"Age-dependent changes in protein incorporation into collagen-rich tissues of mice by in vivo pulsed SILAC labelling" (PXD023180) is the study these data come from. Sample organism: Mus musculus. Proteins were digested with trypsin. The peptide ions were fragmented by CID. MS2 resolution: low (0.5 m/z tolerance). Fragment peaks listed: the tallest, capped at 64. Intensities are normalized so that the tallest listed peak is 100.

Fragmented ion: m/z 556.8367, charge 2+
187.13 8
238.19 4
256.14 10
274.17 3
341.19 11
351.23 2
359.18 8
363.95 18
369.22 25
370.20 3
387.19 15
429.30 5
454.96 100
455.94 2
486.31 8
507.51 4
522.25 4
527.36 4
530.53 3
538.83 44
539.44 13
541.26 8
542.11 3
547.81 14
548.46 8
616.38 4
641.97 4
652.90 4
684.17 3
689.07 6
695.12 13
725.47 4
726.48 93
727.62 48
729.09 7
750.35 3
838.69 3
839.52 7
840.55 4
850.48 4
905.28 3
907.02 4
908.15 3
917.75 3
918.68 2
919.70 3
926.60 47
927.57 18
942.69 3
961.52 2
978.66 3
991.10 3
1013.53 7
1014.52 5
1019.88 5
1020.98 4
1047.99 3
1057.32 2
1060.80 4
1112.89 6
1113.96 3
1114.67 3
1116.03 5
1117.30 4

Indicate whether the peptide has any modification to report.
Yes, it has a heavy SILAC label on K10.

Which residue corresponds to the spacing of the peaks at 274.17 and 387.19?
gap=113.02; residue=leucine or isoleucine (L/I); residue mass=113.08

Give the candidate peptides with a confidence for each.
VSSLPTVYLK[Label:13C(6)]
Certainty: near certain

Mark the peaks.
mz,ion
429.30,y(3)
726.48,y(6)
363.95,y(6)^2
839.52,y(7)
926.60,y(8)
1013.53,y(9)
187.13,b(2)
274.17,b(3)
387.19,b(4)
454.96,y(8)-18^2
256.14,b(3)-18
369.22,b(4)-18
359.18,a(4)
547.81,p-18^2
370.20,b(4)-18 M+1
727.62,y(6) M+1
840.55,y(7) M+1
927.57,y(8) M+1
1014.52,y(9) M+1

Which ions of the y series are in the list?
y3, y6, y7, y8 and y9.

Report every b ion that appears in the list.
b2, b3 and b4.

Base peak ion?
m/z 454.96, ion y(8)-18^2, the last 8 residues (SLPTVYLK), charge 2+ after loss of water.